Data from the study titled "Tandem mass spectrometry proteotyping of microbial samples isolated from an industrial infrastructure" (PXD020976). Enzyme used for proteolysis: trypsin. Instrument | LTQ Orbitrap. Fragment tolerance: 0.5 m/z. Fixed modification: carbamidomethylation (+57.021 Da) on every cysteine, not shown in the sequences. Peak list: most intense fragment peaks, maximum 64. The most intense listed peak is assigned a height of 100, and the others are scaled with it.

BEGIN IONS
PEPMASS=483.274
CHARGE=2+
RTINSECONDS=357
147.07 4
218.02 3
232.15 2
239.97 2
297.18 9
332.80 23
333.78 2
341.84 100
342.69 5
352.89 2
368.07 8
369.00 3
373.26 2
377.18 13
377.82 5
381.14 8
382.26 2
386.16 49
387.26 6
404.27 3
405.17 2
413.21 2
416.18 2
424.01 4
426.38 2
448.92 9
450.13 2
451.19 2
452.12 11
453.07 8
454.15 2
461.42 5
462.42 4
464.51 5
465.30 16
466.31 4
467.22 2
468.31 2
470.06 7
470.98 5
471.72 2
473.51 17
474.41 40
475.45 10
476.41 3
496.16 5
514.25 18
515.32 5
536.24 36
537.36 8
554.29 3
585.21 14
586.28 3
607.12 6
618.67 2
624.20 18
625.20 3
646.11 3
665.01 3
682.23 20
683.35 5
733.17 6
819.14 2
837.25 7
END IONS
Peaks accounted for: 147.07 y_1 | 381.14 y_3 | 452.12 y_4 | 386.16 b_4 | 514.25 b_5 | 585.21 b_6 | 297.18 b_3-H2O | 368.07 b_4-H2O | 496.16 b_5-H2O | 474.41 precursor-H2O++ | 382.26 y_3 isotope | 387.26 b_4 isotope | 515.32 b_5 isotope | 586.28 b_6 isotope
Best candidate: KADAKAAYK
Estimated confidence: likely, 80%